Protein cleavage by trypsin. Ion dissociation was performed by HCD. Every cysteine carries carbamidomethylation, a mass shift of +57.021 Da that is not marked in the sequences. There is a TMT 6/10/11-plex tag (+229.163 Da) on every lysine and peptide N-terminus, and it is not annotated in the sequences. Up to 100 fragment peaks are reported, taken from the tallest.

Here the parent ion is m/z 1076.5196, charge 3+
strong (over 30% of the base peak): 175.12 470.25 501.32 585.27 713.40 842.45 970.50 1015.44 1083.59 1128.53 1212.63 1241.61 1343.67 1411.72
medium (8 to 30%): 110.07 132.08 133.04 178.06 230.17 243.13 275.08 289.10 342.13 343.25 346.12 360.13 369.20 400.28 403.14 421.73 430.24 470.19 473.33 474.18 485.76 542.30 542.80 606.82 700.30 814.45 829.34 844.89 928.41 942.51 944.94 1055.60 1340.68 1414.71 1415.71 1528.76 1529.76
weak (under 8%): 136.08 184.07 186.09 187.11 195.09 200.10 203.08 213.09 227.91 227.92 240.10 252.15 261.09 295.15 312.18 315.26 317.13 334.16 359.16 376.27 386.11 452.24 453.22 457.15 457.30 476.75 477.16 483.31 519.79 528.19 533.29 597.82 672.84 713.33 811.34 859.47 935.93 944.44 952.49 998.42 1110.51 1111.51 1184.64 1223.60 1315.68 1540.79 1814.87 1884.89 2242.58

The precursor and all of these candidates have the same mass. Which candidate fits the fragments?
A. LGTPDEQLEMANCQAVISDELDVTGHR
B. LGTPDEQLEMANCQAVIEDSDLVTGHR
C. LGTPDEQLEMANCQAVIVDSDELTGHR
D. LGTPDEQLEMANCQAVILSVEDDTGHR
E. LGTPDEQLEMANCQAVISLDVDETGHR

Best fit: D

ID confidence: firm, 99%
Matched peaks:
970.50  b7+
1212.63  b9+
501.32  b3+
1015.44  y9+
470.25  y4+
1241.61  y11+
1128.53  y10+
713.40  b5+
842.45  b6+
1083.59  b8+
1343.67  b10+
175.12  y1+
585.27  y5+
1411.72  y13+
1340.68  y12+
289.10  internal CQ
230.17  cleaved tag
829.34  y7+
928.41  y8+
1415.71  b11+ M+1
1414.71  b11+
360.13  internal CQA
275.08  internal NC
343.25  b1+
110.07  imm H
243.13  internal LE
403.14  internal NCQ
133.04  imm C(cam)
700.30  y6+
1529.76  b12+ M+1
473.33  a3+
400.28  b2+
942.51  a7+
474.18  internal ANCQ
1528.76  b12+
369.20  y3+
470.19  internal PDEQ
814.45  a6+
346.12  internal ANC
1055.60  a8+
342.13  internal PDE
1223.60  y11-H2O+
186.09  internal AN
1184.64  a9+
203.08  internal MA
213.09  internal PD
261.09  internal EM
317.13  internal MAN
998.42  y9-NH3+
1315.68  a10+
452.24  y4-H2O+
1111.51  y10-NH3+
1884.89  y17+
295.15  y2-NH3+
200.10  internal QA
312.18  y2+
453.22  y4-NH3+
477.16  internal MANC
811.34  y7-H2O+
952.49  b7-H2O+
315.26  a1+
483.31  b3-H2O+
195.09  internal GH
187.11  internal SV